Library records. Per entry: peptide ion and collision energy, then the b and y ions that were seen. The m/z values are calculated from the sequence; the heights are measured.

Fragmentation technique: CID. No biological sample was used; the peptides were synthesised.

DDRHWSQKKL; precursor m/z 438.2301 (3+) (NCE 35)
132.10 : 10.8 (y1)
231.06 : 1.7 (b2)
260.20 : 11.0 (y2)
262.61 : 3.0 (b4++)
302.19 : 3.1 (y5++)
355.65 : 25.7 (b5++)
387.16 : 19.0 (b3)
388.29 : 26.6 (y3)
463.76 : 12.9 (y7++)
516.35 : 10.1 (y4)
524.22 : 41.0 (b4)
527.25 : 27.5 (b8++)
541.81 : 20.3 (y8++)
591.29 : 100.0 (b9++)
599.33 : 57.8 (y9++)
603.38 : 24.6 (y5)
710.30 : 3.6 (b5)
789.46 : 3.5 (y6)
797.33 : 0.5 (b6)
925.39 : 0.8 (b7)
926.52 : 2.3 (y7)
1053.49 : 1.1 (b8)
1181.58 : 0.3 (b9)

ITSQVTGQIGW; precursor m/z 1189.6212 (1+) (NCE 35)
375.20 : 0.7 (y3)
430.23 : 1.0 (b4)
503.26 : 1.7 (y4)
529.30 : 4.9 (b5)
560.28 : 1.9 (y5)
630.35 : 4.3 (b6)
661.33 : 15.3 (y6)
687.37 : 4.5 (b7)
760.40 : 8.3 (y7)
815.43 : 45.0 (b8)
888.46 : 3.6 (y8)
928.51 : 100.0 (b9)
975.49 : 7.7 (y9)
985.53 : 30.6 (b10)
1076.54 : 1.0 (y10)

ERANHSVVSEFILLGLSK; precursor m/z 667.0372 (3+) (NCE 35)
202.63 : 0.1 (y4++)
234.14 : 10.1 (y2)
236.12 : 0.5 (b4++)
259.17 : 1.4 (y5++)
286.15 : 3.3 (b2)
304.65 : 7.9 (b5++)
347.23 : 10.1 (y3)
348.16 : 38.9 (b6++)
357.19 : 4.0 (b3)
372.25 : 2.3 (y7++)
397.70 : 58.3 (b7++)
404.25 : 53.1 (y4)
445.79 : 2.4 (y8++)
447.23 : 53.3 (b8++)
471.23 : 10.2 (b4)
490.75 : 22.8 (b9++)
510.31 : 3.7 (y9++)
517.33 : 41.1 (y5)
553.83 : 15.8 (y10++)
555.27 : 68.5 (b10++)
603.36 : 17.8 (y11++)
608.29 : 21.6 (b5)
628.80 : 90.0 (b11++)
630.42 : 62.5 (y6)
652.89 : 23.3 (y12++)
685.35 : 52.2 (b12++)
695.32 : 10.7 (b6)
696.41 : 7.8 (y13++)
741.89 : 91.7 (b13++)
743.50 : 50.1 (y7)
764.94 : 6.3 (y14++)
794.39 : 20.5 (b7)
798.43 : 100.0 (b14++)
821.96 : 8.2 (y15++)
826.94 : 57.0 (b15++)
857.48 : 5.9 (y16++)
883.48 : 42.1 (b16++)
890.57 : 61.9 (y8)
893.46 : 15.8 (b8)
927.00 : 15.8 (b17++)
935.53 : 8.2 (y17++)
980.49 : 2.9 (b9)
1019.61 : 22.0 (y9)
1106.65 : 56.6 (y10)
1109.53 : 3.3 (b10)
1205.71 : 44.1 (y11)
1256.60 : 0.8 (b11)
1304.78 : 6.2 (y12)
1369.69 : 0.8 (b12)
1391.81 : 1.3 (y13)
1642.92 : 0.3 (y15)

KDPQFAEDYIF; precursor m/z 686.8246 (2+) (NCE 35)
244.13 : 2.0 (b2)
279.17 : 10.5 (y2)
341.18 : 0.7 (b3)
442.23 : 1.2 (y3)
466.21 : 1.5 (b8++)
469.24 : 9.2 (b4)
547.74 : 31.1 (b9++)
557.26 : 5.1 (y4)
604.29 : 100.0 (b10++)
616.31 : 17.7 (b5)
757.34 : 10.5 (y6)
816.39 : 19.9 (b7)
904.41 : 8.2 (y7)
931.42 : 9.0 (b8)
1032.47 : 0.2 (y8)
1094.48 : 51.1 (b9)
1129.52 : 7.1 (y9)
1207.56 : 43.1 (b10)
1244.55 : 0.1 (y10)

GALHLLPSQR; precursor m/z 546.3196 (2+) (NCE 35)
175.12 : 5.7 (y1)
242.15 : 1.3 (b3)
300.68 : 0.1 (y5++)
303.18 : 2.0 (y2)
303.19 : 2.0 (b6++)
351.72 : 2.3 (b7++)
357.22 : 0.5 (y6++)
379.21 : 26.1 (b4)
390.21 : 2.6 (y3)
395.23 : 0.4 (b8++)
425.75 : 81.7 (y7++)
482.29 : 17.4 (y8++)
487.26 : 100.0 (y4)
492.29 : 57.8 (b5)
517.81 : 5.1 (y9++)
600.35 : 82.4 (y5)
605.38 : 60.0 (b6)
702.43 : 2.0 (b7)
713.43 : 61.2 (y6)
789.46 : 1.5 (b8)
850.49 : 9.6 (y7)
917.52 : 2.8 (b9)
963.57 : 0.9 (y8)

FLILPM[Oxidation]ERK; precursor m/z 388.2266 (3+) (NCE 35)
147.11 : 0.1 (y1)
152.11 : 0.4 (y2++)
261.16 : 13.1 (b2)
290.15 : 0.1 (y4++)
303.21 : 0.7 (y2)
338.68 : 7.7 (y5++)
374.24 : 1.0 (b3)
395.22 : 3.2 (y6++)
432.26 : 0.1 (y3)
451.76 : 100.0 (y7++)
487.33 : 0.3 (b4)
508.30 : 6.3 (y8++)
508.78 : 5.4 (b8++)
579.29 : 0.1 (y4)
584.38 : 0.1 (b5)
676.34 : 2.2 (y5)
789.43 : 0.1 (y6)
860.46 : 0.2 (b7)

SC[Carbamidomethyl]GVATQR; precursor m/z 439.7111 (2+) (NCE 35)
175.12 : 2.5 (y1)
238.13 : 0.1 (y4++)
248.07 : 35.7 (b2)
303.18 : 5.0 (y2)
305.09 : 9.7 (b3)
316.18 : 0.5 (y6++)
396.20 : 9.2 (y7++)
404.16 : 45.9 (b4)
404.23 : 45.9 (y3)
475.20 : 72.7 (b5)
475.26 : 72.7 (y4)
574.33 : 9.4 (y5)
576.24 : 1.3 (b6)
631.35 : 100.0 (y6)
704.30 : 1.8 (b7)
791.38 : 0.1 (y7)

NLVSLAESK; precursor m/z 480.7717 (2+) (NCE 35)
147.11 : 0.2 (y1)
228.13 : 31.3 (b2)
234.14 : 2.8 (y2)
327.20 : 33.2 (b3)
363.19 : 4.0 (y3)
367.21 : 0.6 (y7++)
414.23 : 2.2 (b4)
423.75 : 2.7 (y8++)
434.22 : 7.2 (y4)
527.32 : 1.5 (b5)
547.31 : 4.4 (y5)
598.36 : 2.3 (b6)
634.34 : 61.1 (y6)
727.40 : 2.0 (b7)
733.41 : 100.0 (y7)
814.43 : 0.8 (b8)
846.49 : 0.5 (y8)

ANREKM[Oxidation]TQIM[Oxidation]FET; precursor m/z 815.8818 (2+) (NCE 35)
249.11 : 0.5 (y2)
342.19 : 1.7 (b3)
396.18 : 0.9 (y3)
424.21 : 2.7 (b7++)
471.23 : 2.0 (b4)
488.24 : 0.2 (b8++)
543.21 : 2.8 (y4)
544.78 : 1.2 (b9++)
580.77 : 0.7 (y9++)
599.33 : 4.7 (b5)
618.30 : 4.2 (b10++)
645.29 : 0.8 (y10++)
656.30 : 2.3 (y5)
691.83 : 7.3 (b11++)
723.34 : 1.3 (y11++)
746.36 : 4.0 (b6)
756.35 : 23.5 (b12++)
780.36 : 5.1 (y12++)
784.35 : 100.0 (y6)
847.41 : 1.1 (b7)
885.40 : 0.8 (y7)
975.47 : 4.6 (b8)
1032.44 : 0.8 (y8)
1088.55 : 8.3 (b9)
1160.53 : 1.2 (y9)
1235.59 : 1.5 (b10)
1289.58 : 0.2 (y10)
1382.66 : 0.3 (b11)
1511.70 : 0.1 (b12)

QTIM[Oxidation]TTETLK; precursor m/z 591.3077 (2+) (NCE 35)
230.11 : 7.4 (b2)
260.20 : 8.5 (y2)
296.17 : 0.1 (y5++)
343.20 : 3.6 (b3)
361.24 : 31.2 (y3)
420.21 : 19.0 (y7++)
476.75 : 31.9 (y8++)
490.23 : 31.7 (b4)
490.29 : 31.7 (y4)
527.28 : 2.3 (y9++)
591.28 : 0.1 (b5)
591.33 : 0.1 (y5)
692.33 : 100.0 (b6)
692.38 : 100.0 (y6)
821.37 : 9.1 (b7)
839.42 : 55.2 (y7)
922.42 : 0.8 (b8)
952.50 : 27.0 (y8)
1035.50 : 4.1 (b9)
1053.55 : 2.6 (y9)

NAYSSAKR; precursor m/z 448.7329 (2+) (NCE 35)
175.12 : 8.0 (y1)
186.09 : 22.7 (b2)
231.15 : 1.0 (y4++)
274.66 : 1.8 (y5++)
303.21 : 3.4 (y2)
349.15 : 40.4 (b3)
356.19 : 74.3 (y6++)
361.68 : 1.4 (b7++)
374.25 : 8.4 (y3)
391.71 : 38.9 (y7++)
436.18 : 5.6 (b4)
461.28 : 21.5 (y4)
523.21 : 0.6 (b5)
548.32 : 100.0 (y5)
594.25 : 2.4 (b6)
711.38 : 92.3 (y6)
722.35 : 1.7 (b7)
782.42 : 2.6 (y7)